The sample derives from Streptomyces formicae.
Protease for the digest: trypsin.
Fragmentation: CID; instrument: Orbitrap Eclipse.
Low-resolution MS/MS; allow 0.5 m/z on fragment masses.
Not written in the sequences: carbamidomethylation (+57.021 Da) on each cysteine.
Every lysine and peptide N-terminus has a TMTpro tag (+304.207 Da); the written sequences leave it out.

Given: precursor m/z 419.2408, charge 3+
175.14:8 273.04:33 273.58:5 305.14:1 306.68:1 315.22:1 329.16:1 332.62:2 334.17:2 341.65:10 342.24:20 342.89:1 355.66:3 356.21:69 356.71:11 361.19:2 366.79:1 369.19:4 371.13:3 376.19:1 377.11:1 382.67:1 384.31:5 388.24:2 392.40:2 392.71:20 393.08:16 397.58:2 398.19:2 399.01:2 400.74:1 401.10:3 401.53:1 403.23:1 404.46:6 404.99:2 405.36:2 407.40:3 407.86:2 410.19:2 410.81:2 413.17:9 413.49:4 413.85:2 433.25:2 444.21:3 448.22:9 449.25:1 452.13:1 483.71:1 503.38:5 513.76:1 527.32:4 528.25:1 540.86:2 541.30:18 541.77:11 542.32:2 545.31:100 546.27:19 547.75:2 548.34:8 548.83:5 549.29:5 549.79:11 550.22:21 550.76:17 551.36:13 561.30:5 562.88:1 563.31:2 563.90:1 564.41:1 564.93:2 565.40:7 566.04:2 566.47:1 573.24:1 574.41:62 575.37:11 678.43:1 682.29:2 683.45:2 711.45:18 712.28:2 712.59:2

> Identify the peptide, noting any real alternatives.
  VVAHPSADR	0.99

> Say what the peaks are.
y1 = 175.14, y5++ = 273.04, y6++ = 341.65, b4++ = 356.21, y4 = 448.22, y4 iso1 = 449.25, b2 = 503.38, y5-H2O = 527.32, y5-H2O iso1 = 528.25, b8++ = 541.30, y5 = 545.31, y5 iso1 = 546.27, b3 = 574.41, b3 iso1 = 575.37, b4 = 711.45, b4 iso1 = 712.28